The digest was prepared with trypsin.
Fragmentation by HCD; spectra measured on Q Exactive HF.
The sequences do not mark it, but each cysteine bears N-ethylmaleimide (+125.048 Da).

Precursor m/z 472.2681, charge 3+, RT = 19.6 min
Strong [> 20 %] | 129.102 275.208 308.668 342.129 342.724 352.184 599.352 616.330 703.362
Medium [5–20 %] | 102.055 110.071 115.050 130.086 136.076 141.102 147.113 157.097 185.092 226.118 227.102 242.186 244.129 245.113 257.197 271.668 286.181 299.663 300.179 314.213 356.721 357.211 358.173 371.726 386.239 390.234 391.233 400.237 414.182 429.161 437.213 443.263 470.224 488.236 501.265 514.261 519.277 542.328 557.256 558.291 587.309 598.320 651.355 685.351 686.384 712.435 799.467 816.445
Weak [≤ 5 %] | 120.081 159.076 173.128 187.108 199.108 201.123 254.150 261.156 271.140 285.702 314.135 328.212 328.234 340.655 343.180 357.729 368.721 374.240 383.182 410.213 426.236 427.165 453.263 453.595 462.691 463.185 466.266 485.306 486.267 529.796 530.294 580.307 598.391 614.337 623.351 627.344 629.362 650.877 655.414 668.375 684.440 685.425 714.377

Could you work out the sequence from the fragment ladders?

The precursor ion at m/z 472.2681 carries charge 3+, so its neutral mass is 1413.782 Da.

For the y series, read from the C-terminus and start from water plus a proton (19.018):
y1 147.113: +128.095 = K
y2 275.208: +128.095 = K
y3 390.234: +115.026 = D
y4 519.277: +129.043 = E
y5 616.330: +97.053 = P
y6 703.362: +87.032 = S
y7 816.445: +113.083 = L/I
Gap between the last y ion and the whole peptide (MH+): 598.34 = a gap, not read here

From the N-terminus, the b series, with one proton (1.007) as its origin:
b2 242.186: +241.179 = a gap (could be K + L/I, in either order)
b3 357.211: +115.025 = D
b? 599.352: +242.141 = a gap (could be E + L/I, or K + N, in either order)
b? 712.435: +113.083 = L/I
b? 799.467: +87.032 = S

That gives <241.179>D<242.141>LSPEDKK; these steps do not settle the rest. I and L are not distinguished.

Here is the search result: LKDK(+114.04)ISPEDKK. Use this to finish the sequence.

LK weighs 241.179, for the gap of 241.179.
K(+114.04) weighs 242.138, for the gap of 242.141.
The peptide's calculated mass is 1413.783 Da.

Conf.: firm
Marked peaks:
* 616.330 = y(5)
* 129.102 = y(1)-H2O
* 703.362 = y(6)
* 308.668 = y(5)^2
* 275.208 = y(2)
* 599.352 = b(4)
* 352.184 = y(6)^2
* 342.129 = internal PED
* 400.237 = b(6)^2
* 712.435 = b(5)
* 651.355 = y(10)^2
* 390.234 = y(3)
* 147.113 = y(1)
* 470.224 = internal PEDK
* 587.309 = y(9)^2
* 519.277 = y(4)
* 244.129 = internal KD
* 799.467 = b(6)
* 242.186 = b(2)
* 429.161 = internal SPED
* 227.102 = internal PE
* 130.086 = y(1)-NH3
* 299.663 = y(5)-H2O^2
* 356.721 = b(5)^2
* 501.265 = y(4)-H2O
* 816.445 = y(7)
* 598.320 = y(5)-H2O
* 358.173 = internal DK(+114.04)
* 300.179 = b(4)^2
* 257.197 = y(2)-H2O
* 185.092 = internal SP
* 685.351 = y(6)-H2O
* 391.233 = b(6)-H2O^2
* 443.263 = internal K(+114.04)IS
* 102.055 = imm(E)
* 357.211 = b(3)
* 558.291 = internal DK(+114.04)IS
* 157.097 = internal SP-CO
* 201.123 = internal IS
* 343.180 = y(6)-H2O^2
* 684.440 = a(5)
* 199.108 = internal PE-CO
* 173.128 = internal IS-CO
* 466.266 = parent-H2O^3
* 530.294 = y(8)^2 M+1
* 187.108 = y(3)-NH3^2
* 529.796 = y(8)^2
* 486.267 = internal KDK(+114.04)
* 314.135 = internal SPE